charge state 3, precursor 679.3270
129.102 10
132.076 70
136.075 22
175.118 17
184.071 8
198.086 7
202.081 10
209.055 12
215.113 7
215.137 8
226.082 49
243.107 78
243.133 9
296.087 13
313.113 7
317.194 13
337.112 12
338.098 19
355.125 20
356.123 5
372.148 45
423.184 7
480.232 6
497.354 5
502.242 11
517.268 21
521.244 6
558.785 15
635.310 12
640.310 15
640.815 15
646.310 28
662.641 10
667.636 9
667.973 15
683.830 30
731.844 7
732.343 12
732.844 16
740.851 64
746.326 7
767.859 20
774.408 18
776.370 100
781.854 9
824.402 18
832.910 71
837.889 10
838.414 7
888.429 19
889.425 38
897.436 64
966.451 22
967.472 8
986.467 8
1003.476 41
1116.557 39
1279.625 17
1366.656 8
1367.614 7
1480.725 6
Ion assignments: 175.118 y1 +R; 317.194 y3 +AA; 517.268 y5 +AE; 646.310 y6 +E; 774.408 y7 +K; 889.425 y8 +D; 1003.476 y9 +N; 502.242 y9 2+; 1116.557 y10 +L; 558.785 y10 2+; 1279.625 y11 +Y; 640.310 y11 2+; 1366.656 y12 +S; 683.830 y12 2+; 740.851 y13 2+ +N; 776.370 y14 2+ +A; 832.910 y15 2+ +L; 897.436 y16 2+ +E; 243.107 b2 +NQ; 372.148 b3 +E; 731.844 y13-H2O 2+; 732.343 y13-NH3 2+; 767.859 y14-NH3 2+; 824.402 y15-NH3 2+; 888.429 y16-H2O 2+; 226.082 b2-NH3; 355.125 b3-NH3; 215.113 a2; 184.071 int. NS-H2O; 202.081 int. NS; 215.137 int. EL-CO; 243.133 int. EL; 136.075 imm. Y; 640.815 y11 2+ M+1; 732.844 y13-NH3 2+ M+1
Likeliest peptide: NQELANSYLNDKEAEAAR, probability 99%
Mods: none
Elemental formula: C84H134N26O33
Calculated mass: 2034.9607 Da
Intensity explained: 76%
Bonds covered: 14 of 17
Source protein: DnaJ homolog subfamily C member 21 (dnj-17, O62360)
Position in protein: 244-261

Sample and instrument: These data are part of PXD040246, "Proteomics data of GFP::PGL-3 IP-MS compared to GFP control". The material is from Caenorhabditis elegans. The peptides result from digestion with trypsin. Acquisition: HCD on Orbitrap Exploris 480.